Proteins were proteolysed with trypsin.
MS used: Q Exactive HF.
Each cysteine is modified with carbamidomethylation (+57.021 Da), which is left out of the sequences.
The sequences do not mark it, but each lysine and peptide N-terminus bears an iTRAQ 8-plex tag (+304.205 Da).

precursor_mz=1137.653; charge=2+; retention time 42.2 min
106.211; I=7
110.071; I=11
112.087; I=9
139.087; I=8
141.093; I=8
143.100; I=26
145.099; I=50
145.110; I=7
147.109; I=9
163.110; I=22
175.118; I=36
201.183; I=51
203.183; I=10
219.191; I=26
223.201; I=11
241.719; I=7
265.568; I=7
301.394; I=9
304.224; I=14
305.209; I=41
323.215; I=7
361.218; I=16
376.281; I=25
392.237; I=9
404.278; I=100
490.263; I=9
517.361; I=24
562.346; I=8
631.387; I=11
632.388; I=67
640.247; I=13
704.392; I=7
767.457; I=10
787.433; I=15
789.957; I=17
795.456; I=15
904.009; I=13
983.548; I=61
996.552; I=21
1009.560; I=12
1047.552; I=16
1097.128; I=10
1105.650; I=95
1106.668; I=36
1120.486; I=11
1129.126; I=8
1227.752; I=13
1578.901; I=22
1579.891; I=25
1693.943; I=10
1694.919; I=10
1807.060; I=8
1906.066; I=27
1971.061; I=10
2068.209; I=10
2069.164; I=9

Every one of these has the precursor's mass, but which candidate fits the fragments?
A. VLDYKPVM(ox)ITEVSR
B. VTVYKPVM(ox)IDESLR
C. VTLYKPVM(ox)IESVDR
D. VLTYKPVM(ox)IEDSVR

Answer: A (VLDYKPVM(ox)ITEVSR). Per candidate, the matched b and y ions number 10 for A, 3 for B, 2 for C and 4 for D.

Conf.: near certain, 99%
Identified fragments:
404.28 b1
1105.65 precursor-CH4SO 2+
632.39 b3
983.55 y9-CH4SO
305.21 whole tag
175.12 y1
376.28 a1
517.36 b2
1578.90 y11-CH4SO
1047.55 y9
361.22 y3
787.43 y7-CH4SO
795.46 b4
1227.75 b5
767.46 a4
1693.94 y12-CH4SO
112.09 R-NH3 immonium
490.26 y4
1129.13 precursor-NH3 2+
704.39 y6